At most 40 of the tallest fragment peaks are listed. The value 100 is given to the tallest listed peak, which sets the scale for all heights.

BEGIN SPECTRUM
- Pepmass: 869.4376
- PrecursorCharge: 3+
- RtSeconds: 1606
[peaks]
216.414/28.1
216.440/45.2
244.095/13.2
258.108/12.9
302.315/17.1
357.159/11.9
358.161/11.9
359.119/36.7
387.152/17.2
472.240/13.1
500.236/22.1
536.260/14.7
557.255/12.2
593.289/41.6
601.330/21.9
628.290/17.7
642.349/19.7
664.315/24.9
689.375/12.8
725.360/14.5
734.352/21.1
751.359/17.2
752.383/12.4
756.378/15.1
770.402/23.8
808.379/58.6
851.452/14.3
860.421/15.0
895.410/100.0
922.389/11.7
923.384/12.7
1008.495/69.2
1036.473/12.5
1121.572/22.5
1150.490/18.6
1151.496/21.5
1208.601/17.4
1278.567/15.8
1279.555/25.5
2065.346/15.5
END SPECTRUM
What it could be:
1. AADELGAKPGATSQTSIISGSAGGSGTSK | 0.99
Mods: none | Calculated monoisotopic mass: 2605.2831 Da | Error: +3.0 ppm | Share of listed intensity explained: 55% | Cleavages seen: 15 of 28 | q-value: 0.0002 | Order not fixed by the main ion series: A1-D3, P9-T15, G24-K29
Explained peaks:
ion	m/z
y11	895.41
y12	1008.50
y10	808.38
y7	593.29
y8	664.32
y13	1121.57
b5	500.24
b16-H2O++	734.35
b7	628.29
y14	1208.60
b4	387.15
y9	751.36
b8	756.38
y6	536.26
a5	472.24
b3	258.11
b6	557.26
DEL internal	358.16

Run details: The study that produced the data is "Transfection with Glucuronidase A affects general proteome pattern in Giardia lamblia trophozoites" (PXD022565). Material from Giardia duodenalis assemblage B was analysed. Sample details: strain: WBC6; material: trophozoites; genotype: wild type (untransfected); medium: modified TYI-S-33. Digestion: trypsin. Tandem mass spectra were obtained on Q Exactive HF by means of HCD fragmentation.